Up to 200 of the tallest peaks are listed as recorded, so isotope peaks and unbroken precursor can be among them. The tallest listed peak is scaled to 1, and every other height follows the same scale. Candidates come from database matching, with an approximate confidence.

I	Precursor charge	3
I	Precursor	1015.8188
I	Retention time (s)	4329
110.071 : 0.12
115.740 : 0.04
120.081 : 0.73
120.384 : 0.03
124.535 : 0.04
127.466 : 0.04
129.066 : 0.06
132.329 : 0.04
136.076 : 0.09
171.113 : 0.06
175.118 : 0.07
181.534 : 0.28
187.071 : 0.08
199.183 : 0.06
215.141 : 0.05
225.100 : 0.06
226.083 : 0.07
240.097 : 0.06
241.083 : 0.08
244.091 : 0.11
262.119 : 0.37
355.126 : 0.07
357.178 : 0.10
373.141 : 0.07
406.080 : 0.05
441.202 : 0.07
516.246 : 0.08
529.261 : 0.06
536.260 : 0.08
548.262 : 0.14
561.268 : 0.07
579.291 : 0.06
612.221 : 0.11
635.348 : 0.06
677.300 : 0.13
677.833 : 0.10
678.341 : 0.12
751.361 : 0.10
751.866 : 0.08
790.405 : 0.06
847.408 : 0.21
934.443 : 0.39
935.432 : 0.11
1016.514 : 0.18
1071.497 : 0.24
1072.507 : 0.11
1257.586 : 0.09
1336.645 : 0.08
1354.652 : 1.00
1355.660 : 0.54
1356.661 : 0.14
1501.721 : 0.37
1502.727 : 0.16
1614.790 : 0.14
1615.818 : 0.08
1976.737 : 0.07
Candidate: GGFLGEEQGAENELLFPSVHSAVEAAC[+57.0215]AR
How sure: 0.90
Alternative assignments: n/a
Modified residues: carbamidomethylation on C27; Molecular formula: C131H201N37O45S; Monoisotopic mass: 3044.4298 Da; Matched intensity: 77%; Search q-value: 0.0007; Source protein: Sulfate anion transporter 1 (Slc26a1, P58735); Position in protein: 665-693; Order not shown by the fragments: G1-F3, L4-E6, E7-L14, S18-V19, A22-V23, A25-A28
Ion assignments: 175.118 y1 +R, 548.262 y5, 677.300 y6 +E, 847.408 y8 +AV, 934.443 y9 +S, 1071.497 y10 +H, 536.260 y10 2+, 1257.586 y12 +SV, 1354.652 y13 +P, 677.833 y13 2+, 1501.721 y14 +F, 751.361 y14 2+, 1614.790 y15 +L, 262.119 b3 +GGF, 561.268 b6 +LGE, 1336.645 y13-H2O, 129.066 internal GA, 171.113 internal LG, 187.071 internal GE, 225.100 internal HS, 226.083 internal EN-H2O, 244.091 internal EN, 357.178 internal NEL, 579.291 internal PSVHSA, 110.071 immonium H, 120.081 immonium F, 678.341 y13 2+ isotope, 751.866 y14 2+ isotope, 1072.507 y10 isotope, 1355.660 y13 isotope, 1356.661 y13 2nd isotope, 1502.727 y14 isotope

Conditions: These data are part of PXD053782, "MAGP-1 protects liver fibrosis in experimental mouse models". In terms of species, the sample is from Mus musculus. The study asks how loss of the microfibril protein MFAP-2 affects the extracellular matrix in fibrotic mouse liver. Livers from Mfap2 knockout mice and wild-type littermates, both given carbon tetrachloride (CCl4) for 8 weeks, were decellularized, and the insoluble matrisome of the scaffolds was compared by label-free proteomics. Conditions of this sample: material: liver extracellular matrix scaffold; genotype: wild type (Mfap2+/+ littermate); treatment: carbon tetrachloride (CCl4) injection; time: 8 weeks of CCl4; extract: decellularized insoluble matrix, in-solution digest. The protein sample was treated with trypsin for digestion. These are HCD spectra acquired on LTQ Orbitrap Elite.